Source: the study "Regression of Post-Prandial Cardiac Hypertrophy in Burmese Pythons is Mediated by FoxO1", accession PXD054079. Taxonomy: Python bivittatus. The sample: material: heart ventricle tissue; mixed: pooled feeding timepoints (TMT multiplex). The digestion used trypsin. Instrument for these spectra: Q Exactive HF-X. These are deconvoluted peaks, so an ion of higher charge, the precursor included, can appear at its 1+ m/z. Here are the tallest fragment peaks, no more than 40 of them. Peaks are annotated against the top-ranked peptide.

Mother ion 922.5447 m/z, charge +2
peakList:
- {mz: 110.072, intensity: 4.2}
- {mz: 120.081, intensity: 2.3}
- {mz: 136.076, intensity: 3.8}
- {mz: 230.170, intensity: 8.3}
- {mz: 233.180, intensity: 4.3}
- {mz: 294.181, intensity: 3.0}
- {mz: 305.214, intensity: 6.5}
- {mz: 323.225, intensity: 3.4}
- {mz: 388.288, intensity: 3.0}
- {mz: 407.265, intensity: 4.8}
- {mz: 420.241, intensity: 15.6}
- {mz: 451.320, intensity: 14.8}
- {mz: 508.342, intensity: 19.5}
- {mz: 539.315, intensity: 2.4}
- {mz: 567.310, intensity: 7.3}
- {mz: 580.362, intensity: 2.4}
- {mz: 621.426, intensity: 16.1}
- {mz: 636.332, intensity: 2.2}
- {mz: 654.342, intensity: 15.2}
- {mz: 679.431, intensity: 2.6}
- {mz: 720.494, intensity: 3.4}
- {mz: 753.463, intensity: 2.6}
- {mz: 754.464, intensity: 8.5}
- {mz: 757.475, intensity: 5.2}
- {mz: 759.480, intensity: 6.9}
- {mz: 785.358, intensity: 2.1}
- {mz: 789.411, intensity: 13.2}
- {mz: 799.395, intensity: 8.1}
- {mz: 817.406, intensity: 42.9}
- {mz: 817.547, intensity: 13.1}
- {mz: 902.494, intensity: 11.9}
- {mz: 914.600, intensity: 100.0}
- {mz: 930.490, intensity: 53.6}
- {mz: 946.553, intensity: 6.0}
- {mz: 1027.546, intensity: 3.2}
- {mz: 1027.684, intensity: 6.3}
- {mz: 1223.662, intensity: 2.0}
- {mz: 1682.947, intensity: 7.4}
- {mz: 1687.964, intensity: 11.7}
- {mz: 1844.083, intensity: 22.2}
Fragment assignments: 451.32 -> y1 | 508.34 -> y2 | 621.43 -> y3 | 720.49 -> y4 | 817.55 -> y5 | 914.60 -> y6 | 1027.68 -> y7 | 420.24 -> b1 | 567.31 -> b2 | 654.34 -> b3 | 817.41 -> b4 | 930.49 -> b5 | 1027.55 -> b6 | 1223.66 -> b8 | 636.33 -> b3-H2O | 799.40 -> b4-H2O | 539.32 -> a2 | 789.41 -> a4 | 902.49 -> a5 | 1844.08 -> prec | 294.18 -> int. PPV | 407.27 -> int. LPPV | 120.08 -> imm(F) | 136.08 -> imm(Y) | 305.21 -> intact tag
Top hit: [+304.2071]-DFSYLPPVLGK[+304.2071]
Assignment confidence: 99%
PTMs: a TMTpro tag on the N-terminus and a TMTpro tag on K11 | Molecular formula: C76[13C]14H140N14[15N]4O22 | Monoisotopic mass: 1843.0741 Da | Intensity explained: 83% | Bond coverage: 10 of 10 | Taxon: Python bivittatus | Neutral mass: 1843.075 Da | Order taken from the database: none